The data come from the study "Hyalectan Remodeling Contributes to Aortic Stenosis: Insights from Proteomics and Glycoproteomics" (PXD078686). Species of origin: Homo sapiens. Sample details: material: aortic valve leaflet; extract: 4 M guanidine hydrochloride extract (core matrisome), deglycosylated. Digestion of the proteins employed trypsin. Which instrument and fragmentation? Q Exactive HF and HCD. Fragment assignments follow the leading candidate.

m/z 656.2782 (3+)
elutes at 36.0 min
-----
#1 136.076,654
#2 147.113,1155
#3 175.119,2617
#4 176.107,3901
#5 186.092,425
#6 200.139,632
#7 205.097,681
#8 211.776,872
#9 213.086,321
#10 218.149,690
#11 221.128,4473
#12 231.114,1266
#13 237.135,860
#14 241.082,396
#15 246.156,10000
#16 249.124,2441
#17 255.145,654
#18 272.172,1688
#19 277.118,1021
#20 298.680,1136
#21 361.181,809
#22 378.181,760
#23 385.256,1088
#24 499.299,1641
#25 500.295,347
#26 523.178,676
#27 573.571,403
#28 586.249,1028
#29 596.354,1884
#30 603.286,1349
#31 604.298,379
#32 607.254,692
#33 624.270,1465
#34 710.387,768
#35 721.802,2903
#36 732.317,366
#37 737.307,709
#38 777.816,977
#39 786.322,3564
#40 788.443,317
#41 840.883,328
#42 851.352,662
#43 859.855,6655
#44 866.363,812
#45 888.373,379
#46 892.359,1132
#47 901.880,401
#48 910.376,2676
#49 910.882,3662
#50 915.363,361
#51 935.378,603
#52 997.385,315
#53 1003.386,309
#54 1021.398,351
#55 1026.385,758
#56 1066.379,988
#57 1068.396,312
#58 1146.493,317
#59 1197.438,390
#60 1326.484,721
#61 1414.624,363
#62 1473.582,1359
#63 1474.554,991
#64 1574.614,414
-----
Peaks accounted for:
- y_1, 175.119
- y_2, 246.156
- y_3, 361.181
- y_5, 603.286
- y_7, 892.359
- y_9(2+), 586.249
- y_12(2+), 721.802
- y_13(2+), 786.322
- y_14(2+), 859.855
- y_14(3+), 573.571
- y_15(2+), 910.376
- y_15(3+), 607.254
- b_2, 249.124
- y_13-NH3(2+), 777.816
- y_14-NH3(2+), 851.352
- b_2-H2O, 231.114
- b_3-H2O, 378.181
- a_2, 221.128
- internal AK, 200.139
- internal FE, 277.118
- y_15(2+) M+1, 910.882
Best candidate: FTFEEAAKEC(cam)ENQDAR and a sodium ion in place of a proton (+21.982 Da), position not fixed by the fragments, probability 90%
Protein match: Versican core protein (VCAN, P13611) | Residues: 261-276 | Neutral mass: 1965.813 Da